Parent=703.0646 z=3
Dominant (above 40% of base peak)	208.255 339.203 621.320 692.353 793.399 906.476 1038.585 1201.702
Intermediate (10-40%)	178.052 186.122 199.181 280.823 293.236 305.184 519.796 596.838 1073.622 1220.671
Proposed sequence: LLLTHPGVEIGALTAASSAGTK (0.90)
PTMs: none | Elemental formula: C93H159N25O30 | Monoisotopic mass: 2106.1685 Da | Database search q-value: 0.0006 | Order not shown by the fragments: L1-I10, G11-A12, A16-A19, G20-K22
Peaks accounted for:
m/z 199.181: a2
m/z 305.184: y3
m/z 621.320: y7
m/z 692.353: y8
m/z 793.399: y9
m/z 906.476: y10
m/z 1073.622: b10
m/z 1201.702: b12

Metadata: Sample source (organism): Amycolatopsis mediterranei S699. Enzyme used for proteolysis: trypsin. Instrument of acquisition: Q Exactive.